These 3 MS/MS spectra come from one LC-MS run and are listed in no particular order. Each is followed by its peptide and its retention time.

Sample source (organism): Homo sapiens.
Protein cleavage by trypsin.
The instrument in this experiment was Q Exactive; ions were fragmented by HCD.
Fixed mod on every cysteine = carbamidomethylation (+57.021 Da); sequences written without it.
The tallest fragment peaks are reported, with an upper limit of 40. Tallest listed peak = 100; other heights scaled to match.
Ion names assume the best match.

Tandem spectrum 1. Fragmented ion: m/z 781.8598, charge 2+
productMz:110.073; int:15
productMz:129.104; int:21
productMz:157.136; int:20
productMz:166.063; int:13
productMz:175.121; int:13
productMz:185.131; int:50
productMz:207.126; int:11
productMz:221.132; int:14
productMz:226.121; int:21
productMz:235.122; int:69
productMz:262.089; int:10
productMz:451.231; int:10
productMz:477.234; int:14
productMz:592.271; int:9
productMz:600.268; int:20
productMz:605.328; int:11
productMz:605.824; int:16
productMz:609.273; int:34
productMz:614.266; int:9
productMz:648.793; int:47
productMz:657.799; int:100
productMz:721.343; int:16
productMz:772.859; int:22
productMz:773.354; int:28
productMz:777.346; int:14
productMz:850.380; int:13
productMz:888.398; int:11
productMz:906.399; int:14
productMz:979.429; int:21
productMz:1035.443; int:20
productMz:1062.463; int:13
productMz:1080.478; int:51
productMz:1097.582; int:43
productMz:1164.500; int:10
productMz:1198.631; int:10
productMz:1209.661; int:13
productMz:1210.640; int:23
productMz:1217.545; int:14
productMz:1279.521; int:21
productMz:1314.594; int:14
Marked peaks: 175.121 (y1), 721.343 (y6), 850.380 (y7), 979.429 (y8), 1080.478 (y9), 1217.545 (y10), 609.273 (y10(2+)), 1314.594 (y11), 657.799 (y11(2+)), 1062.463 (y9-H2O), 600.268 (y10-H2O(2+)), 648.793 (y11-H2O(2+)), 221.132 (a2), 772.859 (prec-H2O(2+)), 773.354 (prec-NH3(2+)), 207.126 (internal PH-CO), 235.122 (internal PH), 110.073 (imm(H))
Sequence: FTPHTEEGCLSER
Assignment confidence: 0.99
RT (min): 17.7

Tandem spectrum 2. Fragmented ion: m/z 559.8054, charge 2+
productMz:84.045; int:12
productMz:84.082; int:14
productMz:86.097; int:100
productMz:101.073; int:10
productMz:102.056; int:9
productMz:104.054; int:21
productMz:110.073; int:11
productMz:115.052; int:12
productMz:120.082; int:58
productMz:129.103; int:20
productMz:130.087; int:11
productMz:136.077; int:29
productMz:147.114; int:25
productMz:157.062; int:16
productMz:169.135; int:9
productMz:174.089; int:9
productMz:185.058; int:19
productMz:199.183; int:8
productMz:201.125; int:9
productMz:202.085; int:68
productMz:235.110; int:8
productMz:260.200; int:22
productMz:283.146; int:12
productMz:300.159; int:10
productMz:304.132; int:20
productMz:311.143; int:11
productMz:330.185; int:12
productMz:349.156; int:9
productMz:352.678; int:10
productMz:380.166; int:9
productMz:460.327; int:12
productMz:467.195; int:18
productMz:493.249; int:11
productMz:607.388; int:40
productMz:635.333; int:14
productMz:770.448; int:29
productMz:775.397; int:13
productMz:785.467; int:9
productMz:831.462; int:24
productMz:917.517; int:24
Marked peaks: 147.114 (y1), 260.200 (y2), 607.388 (y5), 770.448 (y6), 917.517 (y7), 202.085 (b2), 349.156 (b3), 129.103 (y1-H2O), 130.087 (y1-NH3), 185.058 (b2-NH3), 174.089 (a2), 201.125 (internal SI), 235.110 (internal FS), 283.146 (internal FY-CO), 311.143 (internal FY), 84.082 (imm(K-NH3)), 86.097 (imm(L/I)), 120.082 (imm(F)), 136.077 (imm(Y))
Sequence: SNFYFSIIK
Assignment confidence: 0.99
RT (min): 81.7

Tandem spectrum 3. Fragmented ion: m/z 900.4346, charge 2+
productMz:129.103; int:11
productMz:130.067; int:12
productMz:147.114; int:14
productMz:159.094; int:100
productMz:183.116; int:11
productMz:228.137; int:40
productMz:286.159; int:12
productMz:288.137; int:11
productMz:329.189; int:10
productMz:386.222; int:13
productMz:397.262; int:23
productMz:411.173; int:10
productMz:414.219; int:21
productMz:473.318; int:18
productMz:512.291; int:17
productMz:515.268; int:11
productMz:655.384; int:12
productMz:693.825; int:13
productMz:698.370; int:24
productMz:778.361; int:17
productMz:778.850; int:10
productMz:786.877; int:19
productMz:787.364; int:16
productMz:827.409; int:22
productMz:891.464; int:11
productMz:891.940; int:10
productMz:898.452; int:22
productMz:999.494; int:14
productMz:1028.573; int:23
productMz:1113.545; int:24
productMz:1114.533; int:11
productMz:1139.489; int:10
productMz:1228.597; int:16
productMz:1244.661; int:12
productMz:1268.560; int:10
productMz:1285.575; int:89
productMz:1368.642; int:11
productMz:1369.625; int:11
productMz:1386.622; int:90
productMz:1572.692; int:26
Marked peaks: 147.114 (y1), 397.262 (y3), 512.291 (y4), 698.370 (y5), 827.409 (y6), 898.452 (y7), 999.494 (y8), 1113.545 (y9), 693.825 (y12(2+)), 786.877 (y13(2+)), 228.137 (b3), 414.219 (b4), 515.268 (b5), 129.103 (y1-H2O), 1268.560 (y11-NH3), 1368.642 (y12-H2O), 1369.625 (y12-NH3), 778.361 (y13-NH3(2+)), 386.222 (a4), 286.159 (internal VW), 288.137 (internal WT), 159.094 (imm(W))
Sequence: GAVWTGDNTAEWDHLK
Assignment confidence: 0.99
RT (min): 42.1